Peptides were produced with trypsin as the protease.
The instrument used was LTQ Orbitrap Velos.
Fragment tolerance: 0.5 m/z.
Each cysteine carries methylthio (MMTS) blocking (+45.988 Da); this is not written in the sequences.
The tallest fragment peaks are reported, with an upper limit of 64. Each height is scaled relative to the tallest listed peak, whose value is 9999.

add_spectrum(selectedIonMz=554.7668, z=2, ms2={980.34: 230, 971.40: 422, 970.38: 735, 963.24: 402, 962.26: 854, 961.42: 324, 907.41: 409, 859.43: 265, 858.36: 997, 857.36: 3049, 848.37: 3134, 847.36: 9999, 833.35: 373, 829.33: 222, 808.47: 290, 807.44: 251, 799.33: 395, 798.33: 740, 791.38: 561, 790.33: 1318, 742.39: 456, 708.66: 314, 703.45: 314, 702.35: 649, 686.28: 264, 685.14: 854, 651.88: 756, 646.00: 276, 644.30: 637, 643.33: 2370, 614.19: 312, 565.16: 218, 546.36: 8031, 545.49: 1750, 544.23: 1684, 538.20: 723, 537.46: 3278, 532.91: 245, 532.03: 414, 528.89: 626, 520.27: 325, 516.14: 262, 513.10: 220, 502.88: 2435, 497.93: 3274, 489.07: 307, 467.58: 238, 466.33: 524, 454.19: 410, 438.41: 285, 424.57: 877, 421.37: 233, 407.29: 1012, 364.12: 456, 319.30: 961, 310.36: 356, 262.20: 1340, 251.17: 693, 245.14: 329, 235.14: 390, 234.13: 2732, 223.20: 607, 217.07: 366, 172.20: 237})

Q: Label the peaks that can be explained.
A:
  847.36 y7
  497.93 y8(2+)
  848.37 y7 M+1
  234.13 a2
  643.33 y5
  545.49 precursor-H2O(2+)
  544.23 y4
  262.20 b2
  790.33 y6
  407.29 y3
  319.30 b3
  424.57 y7(2+)
  685.14 b6-NH3
  962.26 b8
  702.35 b6
  644.30 y5 M+1
  791.38 y6 M+1
  466.33 b4
  963.24 b8 M+1
  833.35 b7
  245.14 b2-NH3
  703.45 b6 M+1
  686.28 b6-NH3 M+1
  829.33 y7-H2O
  565.16 b5

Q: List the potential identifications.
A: NFGFVHMEK (prob. 0.99)

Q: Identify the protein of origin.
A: RNA-binding protein lark (BEMITA_LOCUS11338, A0A9P0F5J6), residues 45 to 53.

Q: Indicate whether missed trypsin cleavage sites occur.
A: No.

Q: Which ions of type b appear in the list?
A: b2, b3, b4, b5, b6, b7 and b8.